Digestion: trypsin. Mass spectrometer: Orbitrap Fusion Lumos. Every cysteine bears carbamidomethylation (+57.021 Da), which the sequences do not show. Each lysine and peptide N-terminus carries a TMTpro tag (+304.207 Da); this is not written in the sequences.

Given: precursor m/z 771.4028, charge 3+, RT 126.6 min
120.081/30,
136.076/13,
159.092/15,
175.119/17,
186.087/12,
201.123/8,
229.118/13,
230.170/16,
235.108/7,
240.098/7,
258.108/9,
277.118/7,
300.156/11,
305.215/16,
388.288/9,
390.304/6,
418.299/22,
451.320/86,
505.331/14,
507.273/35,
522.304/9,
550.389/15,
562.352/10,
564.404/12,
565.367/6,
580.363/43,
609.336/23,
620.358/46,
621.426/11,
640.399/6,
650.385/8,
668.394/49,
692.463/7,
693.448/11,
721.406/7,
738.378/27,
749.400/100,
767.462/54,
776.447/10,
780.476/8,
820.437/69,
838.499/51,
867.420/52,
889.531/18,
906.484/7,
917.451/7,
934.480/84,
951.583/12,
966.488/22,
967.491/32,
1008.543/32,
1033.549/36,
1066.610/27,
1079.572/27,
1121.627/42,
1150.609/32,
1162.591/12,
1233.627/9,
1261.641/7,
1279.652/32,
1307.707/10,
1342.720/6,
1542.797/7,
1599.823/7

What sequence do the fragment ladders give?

The 3+ precursor ion, m/z 771.4028, has neutral mass 2311.187 Da.

Beginning at water plus a proton (19.018), read the y ions from the C-terminus:
y1 175.119: +156.101 = R
y? 522.304: +347.185 = residues left unassigned
y? 609.336: +87.032 = S
y? 738.378: +129.042 = E
y? 867.420: +129.042 = E
y? 966.488: +99.068 = V
y? 1079.572: +113.084 = L/I
y? 1150.609: +71.037 = A
y? 1279.652: +129.043 = E
How far from the last y ion to MH+? 1032.54 = residues left unassigned

With a proton (1.007) as the starting point, the b ladder from the N-terminus reads:
b2 507.273: +506.266 = perhaps A + M, or D + S, after taking off the terminal +304.21 (order unknown)
b3 620.358: +113.085 = L/I
b4 749.400: +129.042 = E
b5 820.437: +71.037 = A
b6 934.480: +114.043 = N
b7 1033.549: +99.069 = V
b8 1162.591: +129.042 = E
b9 1233.627: +71.036 = A

Putting the steps together: [506.266]LEANVEALVEES[347.185]R. This is not a full sequence. L = Leu or Ile.

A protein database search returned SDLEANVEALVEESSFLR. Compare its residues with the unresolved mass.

Gap 506.266 -> [TMTpro]-SD (506.266)
Gap 347.185 -> SFL (347.185)
Peptide mass: 2311.187 Da (calculated).

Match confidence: 99%
Ion assignments:
* 749.400 = b4
* 934.480 = b6
* 820.437 = b5
* 867.420 = y7
* 620.358 = b3
* 1033.549 = b7
* 507.273 = b2
* 1150.609 = y10
* 1279.652 = y11
* 120.081 = Imm-F
* 1079.572 = y9
* 738.378 = y6
* 609.336 = y5
* 966.488 = y8
* 175.119 = y1
* 305.215 = intact tag
* 229.118 = int(DL)
* 1162.591 = b8
* 186.087 = int(AN)
* 300.156 = int(VEA)
* 522.304 = y4
* 1233.627 = b9
* 201.123 = int(DL-CO)
* 235.108 = int(SF)
* 721.406 = a4
* 917.451 = b6-NH3
* 1261.641 = y11-H2O
* 906.484 = a6